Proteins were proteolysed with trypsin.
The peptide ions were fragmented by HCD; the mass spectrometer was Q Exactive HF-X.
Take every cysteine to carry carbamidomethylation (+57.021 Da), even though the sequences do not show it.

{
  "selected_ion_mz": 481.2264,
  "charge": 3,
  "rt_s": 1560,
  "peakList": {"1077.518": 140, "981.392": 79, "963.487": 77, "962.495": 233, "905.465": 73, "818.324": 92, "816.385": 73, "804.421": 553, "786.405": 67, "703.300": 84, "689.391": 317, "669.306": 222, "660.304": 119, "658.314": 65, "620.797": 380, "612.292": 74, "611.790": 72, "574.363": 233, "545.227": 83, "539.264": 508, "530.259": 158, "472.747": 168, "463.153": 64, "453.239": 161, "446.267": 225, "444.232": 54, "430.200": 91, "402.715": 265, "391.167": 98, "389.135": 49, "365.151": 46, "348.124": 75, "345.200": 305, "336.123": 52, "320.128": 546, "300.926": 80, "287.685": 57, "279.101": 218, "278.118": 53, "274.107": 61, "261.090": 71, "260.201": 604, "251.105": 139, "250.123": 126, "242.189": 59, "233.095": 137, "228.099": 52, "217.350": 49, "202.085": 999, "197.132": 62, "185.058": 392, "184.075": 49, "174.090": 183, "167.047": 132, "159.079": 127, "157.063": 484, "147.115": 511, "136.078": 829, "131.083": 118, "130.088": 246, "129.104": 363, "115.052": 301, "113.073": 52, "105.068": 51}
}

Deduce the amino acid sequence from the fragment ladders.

The 3+ precursor at m/z 481.2264 corresponds to a neutral mass of 1440.657 Da.

From the C-terminus, the y series, with water plus one proton (19.018) as its origin:
y1 147.115: +128.097 = K
y2 260.201: +113.086 = L/I
y? 446.267: +186.066 = a gap, perhaps W, or A + D, or E + G
y? 574.363: +128.096 = K
y? 689.391: +115.028 = D
y? 804.421: +115.030 = possibly D
y? 905.465: +101.044 = T
y? 962.495: +57.030 = G
y? 1077.518: +115.023 = D
Delta (MH+ - last y): 364.15 = an unread stretch

b ions, from the N-terminus, starting at a proton (1.007):
b2 202.085: +201.078 = a gap, perhaps N + S
b3 365.151: +163.066 = Y

From these steps alone: [gap 201.078]YDGT[gap 115.030]DK[gap 186.066]LK. L = Leu or Ile.

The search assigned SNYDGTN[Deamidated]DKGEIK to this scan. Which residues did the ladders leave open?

SN weighs 201.075, for the gap of 201.078.
N[Deamidated] weighs 115.027, for the gap of 115.030.
GE weighs 186.064, for the gap of 186.066.
The peptide's calculated mass is 1440.637 Da.

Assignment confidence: firm
Interpreted peaks: {"b2": 202.085, "immonium Y": 136.078, "y2": 260.201, "y7": 804.421, "y1": 147.115, "y10++": 539.264, "b2-NH3": 185.058, "y11++": 620.797, "y1-H2O": 129.104, "y6": 689.391, "y6++": 345.200, "y7++": 402.715, "y1-NH3": 130.088, "y5": 574.363, "y9": 962.495, "y4": 446.267, "y12-NH3++": 669.306, "internal-YD": 279.101, "a2": 174.090, "y9-H2O++": 472.747, "y8++": 453.239, "y10-H2O++": 530.259, "y10": 1077.518, "internal-YD-CO": 251.105, "internal-GT": 159.079, "internal-NY-CO": 250.123, "internal-GT-CO": 131.083, "internal-DKGE": 430.200, "b3-NH3": 348.124, "y11-H2O++ isotope": 612.292, "y8": 905.465, "y11-H2O++": 611.790, "y7-H2O": 786.405, "b4-NH3": 463.153, "internal-DGT": 274.107, "y2-H2O": 242.189, "y5++": 287.685, "y8-H2O++": 444.232, "internal-NY": 278.118, "internal-YDG": 336.123, "internal-DGTN[Deamidated]": 389.135, "b2-H2O": 184.075, "b3": 365.151}